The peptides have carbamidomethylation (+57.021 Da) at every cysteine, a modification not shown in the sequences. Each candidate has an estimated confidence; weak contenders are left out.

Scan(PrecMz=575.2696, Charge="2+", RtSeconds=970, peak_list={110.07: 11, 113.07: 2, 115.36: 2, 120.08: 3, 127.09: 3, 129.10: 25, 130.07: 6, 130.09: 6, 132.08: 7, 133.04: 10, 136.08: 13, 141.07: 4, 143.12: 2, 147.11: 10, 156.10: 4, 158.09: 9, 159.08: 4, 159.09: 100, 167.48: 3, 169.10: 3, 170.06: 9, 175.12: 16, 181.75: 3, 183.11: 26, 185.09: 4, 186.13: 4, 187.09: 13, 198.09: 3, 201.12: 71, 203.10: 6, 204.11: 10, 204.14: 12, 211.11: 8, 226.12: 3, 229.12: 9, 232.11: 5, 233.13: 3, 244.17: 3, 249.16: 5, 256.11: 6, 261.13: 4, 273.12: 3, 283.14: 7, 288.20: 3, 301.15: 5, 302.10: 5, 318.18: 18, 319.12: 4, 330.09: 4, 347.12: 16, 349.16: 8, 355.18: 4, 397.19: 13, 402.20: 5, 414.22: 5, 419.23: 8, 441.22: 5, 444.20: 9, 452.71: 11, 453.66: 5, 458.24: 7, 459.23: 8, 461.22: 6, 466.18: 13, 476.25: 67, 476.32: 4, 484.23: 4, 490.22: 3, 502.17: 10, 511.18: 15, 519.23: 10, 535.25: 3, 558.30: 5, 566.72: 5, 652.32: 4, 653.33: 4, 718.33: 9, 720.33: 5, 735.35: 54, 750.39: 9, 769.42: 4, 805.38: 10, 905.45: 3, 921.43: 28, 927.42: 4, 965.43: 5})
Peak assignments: y1 at 147.11, y2 at 204.14, y3 at 318.18, y4 at 419.23, y5 at 476.25, y7 at 735.35, y8 at 921.43, y8++ at 461.22, b2 at 229.12, y1-H2O at 129.10, y1-NH3 at 130.09, y2-H2O at 186.13, y3-NH3 at 301.15, y4-NH3 at 402.20, y5-H2O at 458.24, y5-NH3 at 459.23, y7-NH3 at 718.33, y8-NH3++ at 452.71, b2-H2O at 211.11, b3-H2O at 397.19, a2 at 201.12, internal GT-H2O at 141.07, internal GT at 159.08, internal GTN at 273.12, internal WC-CO at 319.12, internal WC at 347.12, imm. C(cam) at 133.04, imm. W at 159.09
Sequence: EVWCVGTNGK (99%)
Modifications: only the fixed ones; Chemical formula: C49H76N14O16S; Monoisotopic mass: 1148.5284 Da; Source protein: E3 ubiquitin-protein ligase TRIM41 (TRIM41, Q8WV44); Residues: 548-557; Organism: Homo sapiens; Measured neutral mass: 1148.525 Da

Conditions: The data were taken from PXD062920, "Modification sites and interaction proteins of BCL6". The specimen is from Homo sapiens. Sample details: material: BCL6 immunocomplex gel band; extract: BCL6 immunoprecipitation, in-gel trypsin digest; treatment: bait: BCL6. Peptides were generated by digestion with trypsin. Mass spectrometer: Orbitrap Fusion Lumos. Fragmentation method: HCD.